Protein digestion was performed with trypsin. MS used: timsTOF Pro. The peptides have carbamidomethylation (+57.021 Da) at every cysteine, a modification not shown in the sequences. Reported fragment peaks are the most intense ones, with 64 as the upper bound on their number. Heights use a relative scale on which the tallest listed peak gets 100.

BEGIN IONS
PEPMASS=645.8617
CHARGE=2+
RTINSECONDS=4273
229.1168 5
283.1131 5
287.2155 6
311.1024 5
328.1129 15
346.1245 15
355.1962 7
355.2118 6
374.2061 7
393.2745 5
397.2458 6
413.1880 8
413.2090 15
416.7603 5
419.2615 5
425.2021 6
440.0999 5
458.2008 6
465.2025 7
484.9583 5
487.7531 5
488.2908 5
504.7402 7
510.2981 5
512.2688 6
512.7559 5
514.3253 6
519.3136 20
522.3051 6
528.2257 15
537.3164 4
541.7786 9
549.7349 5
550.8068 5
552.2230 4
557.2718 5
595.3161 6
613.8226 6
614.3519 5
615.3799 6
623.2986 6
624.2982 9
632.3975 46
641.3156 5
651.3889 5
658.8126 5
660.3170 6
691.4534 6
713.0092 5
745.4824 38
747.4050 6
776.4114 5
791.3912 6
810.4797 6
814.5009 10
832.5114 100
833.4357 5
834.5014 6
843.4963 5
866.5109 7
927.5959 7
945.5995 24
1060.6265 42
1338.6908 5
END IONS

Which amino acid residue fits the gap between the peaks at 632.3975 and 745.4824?
The gap comes to 113.0849. The residue that fits is leucine or isoleucine (L/I), residue mass 113.0841.

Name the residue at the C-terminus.
Residue: lysine (K).

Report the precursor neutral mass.
In daltons, 1289.709, from (m/z − 1.00728) × 2.

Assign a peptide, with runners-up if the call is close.
ETDLSLLTASIK
How sure: 90%
Runners-up: ETDISLLTASIK, 5%
The I/L forms fit the peaks equally well.

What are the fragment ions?
ion	m/z
y5	519.3136
y6	632.3975
y7	745.4824
y8	832.5114
y8++	416.7603
y9	945.5995
y10	1060.6265
b3	346.1245
y8-H2O	814.5009
y9-H2O	927.5959
y10-NH3++	522.3051
b3-H2O	328.1129
b5-H2O	528.2257
b6-H2O	641.3156
int(DL)	229.1168

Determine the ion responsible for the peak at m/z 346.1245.
The signal at m/z 346.1245 is annotated b3: the first 3 residues (ETD), charge 1+.

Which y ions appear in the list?
y5, y6, y7, y8, y9 and y10.

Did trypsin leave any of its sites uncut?
No missed sites.